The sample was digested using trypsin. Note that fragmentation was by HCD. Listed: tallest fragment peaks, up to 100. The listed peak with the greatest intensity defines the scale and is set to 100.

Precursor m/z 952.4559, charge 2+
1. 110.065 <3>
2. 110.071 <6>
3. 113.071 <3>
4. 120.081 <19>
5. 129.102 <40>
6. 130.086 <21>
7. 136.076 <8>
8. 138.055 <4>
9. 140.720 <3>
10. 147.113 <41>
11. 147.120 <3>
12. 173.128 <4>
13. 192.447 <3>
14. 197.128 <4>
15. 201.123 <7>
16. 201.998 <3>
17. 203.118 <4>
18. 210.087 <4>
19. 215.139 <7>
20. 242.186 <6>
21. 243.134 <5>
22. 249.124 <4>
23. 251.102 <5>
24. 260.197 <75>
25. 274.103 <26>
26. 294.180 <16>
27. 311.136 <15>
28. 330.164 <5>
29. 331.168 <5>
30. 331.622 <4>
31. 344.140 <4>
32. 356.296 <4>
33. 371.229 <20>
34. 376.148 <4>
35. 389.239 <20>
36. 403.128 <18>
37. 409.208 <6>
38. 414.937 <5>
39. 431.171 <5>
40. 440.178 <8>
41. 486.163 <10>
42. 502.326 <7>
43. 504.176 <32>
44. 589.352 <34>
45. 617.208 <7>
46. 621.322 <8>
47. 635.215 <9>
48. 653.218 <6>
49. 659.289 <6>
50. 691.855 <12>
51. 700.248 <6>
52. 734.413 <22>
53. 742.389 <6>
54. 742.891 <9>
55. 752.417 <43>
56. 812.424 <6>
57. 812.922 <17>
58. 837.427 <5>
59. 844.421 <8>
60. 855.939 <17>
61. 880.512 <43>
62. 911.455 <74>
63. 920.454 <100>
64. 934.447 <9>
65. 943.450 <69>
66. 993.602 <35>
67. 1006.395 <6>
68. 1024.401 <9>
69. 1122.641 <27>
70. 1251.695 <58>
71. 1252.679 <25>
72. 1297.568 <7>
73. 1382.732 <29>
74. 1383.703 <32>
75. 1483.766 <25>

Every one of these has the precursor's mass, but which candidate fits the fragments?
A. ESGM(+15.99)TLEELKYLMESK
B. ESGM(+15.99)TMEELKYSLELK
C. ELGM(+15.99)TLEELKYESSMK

Answer: B
b and y ions with a match: 7 for A, 18 for B and 2 for C.

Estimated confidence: 0.99
Labelled peaks:
ion	m/z
y1+	147.113
y2+	260.197
y3+	389.239
y4+	502.326
y5+	589.352
y6+	752.417
y7+	880.512
y8+	993.602
y9+	1122.641
y10+	1251.695
y11+	1382.732
y11++	691.855
y12+	1483.766
y12++	742.389
y14++	844.421
b3+	274.103
b6+	653.218
b9+	1024.401
y1-H2O+	129.102
y1-NH3+	130.086
y2-H2O+	242.186
y3-H2O+	371.229
y6-H2O+	734.413
b4-H2O+	403.128
b5-H2O+	504.176
b6-H2O+	635.215
b9-H2O+	1006.395
b11-H2O+	1297.568
precursor-CH4SO++	920.454
precursor-H2O++	943.450
int(SL-CO)	173.128
int(SL)	201.123
int(EL-CO)	215.139
int(EL)	243.134
int(YS)	251.102
int(SLE)	330.164
imm(Y)	136.076
y12++ iso1	742.891